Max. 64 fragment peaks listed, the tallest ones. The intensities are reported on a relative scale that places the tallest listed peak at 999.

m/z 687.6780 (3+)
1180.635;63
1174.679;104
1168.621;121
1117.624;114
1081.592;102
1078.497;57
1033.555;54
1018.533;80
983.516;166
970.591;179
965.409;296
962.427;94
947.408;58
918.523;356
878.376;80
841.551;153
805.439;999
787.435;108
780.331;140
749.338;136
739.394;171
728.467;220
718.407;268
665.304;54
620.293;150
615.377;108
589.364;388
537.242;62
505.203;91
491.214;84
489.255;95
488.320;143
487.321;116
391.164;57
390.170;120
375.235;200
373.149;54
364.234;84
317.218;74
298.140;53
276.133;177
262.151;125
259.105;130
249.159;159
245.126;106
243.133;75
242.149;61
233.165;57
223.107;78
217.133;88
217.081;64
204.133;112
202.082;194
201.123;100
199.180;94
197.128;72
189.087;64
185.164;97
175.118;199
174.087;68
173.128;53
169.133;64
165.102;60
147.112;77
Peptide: FQNFQDLSYLSETLISR
How sure: 0.99
Mods: none
Chemical formula: C93H141N23O30
Precursor error: -4.5 ppm
Explained intensity: 51%
Backbone bonds with an ion: 15 of 16
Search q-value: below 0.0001
Protein match: Nucleoporin NUP188 (NUP188, P52593)
Residues: 244-260
Fragment ions:
- y1, 175.118
- y2, 262.151
- y3, 375.235
- y4, 488.320
- y5, 589.364
- y6, 718.407
- y7, 805.439
- y8, 918.523
- y9, 1081.592
- y10, 1168.621
- b2, 276.133
- b3, 390.170
- b4, 537.242
- b5, 665.304
- b6, 780.331
- y2-NH3, 245.126
- y7-H2O, 787.435
- b2-NH3, 259.105
- b3-NH3, 373.149
- b8-H2O, 962.427
- internal LS-CO, 173.128
- internal SE-CO, 189.087
- internal LS, 201.123
- internal SE, 217.081
- internal NFQD, 505.203

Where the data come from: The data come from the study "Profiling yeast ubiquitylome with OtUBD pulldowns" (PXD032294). Sample organism: Saccharomyces cerevisiae. Experimental condition: material: whole cell lysate, affinity pulldown eluate; medium: YPD; time: mid-exponential phase. The sample was digested using trypsin. Instrument for these spectra: Q Exactive.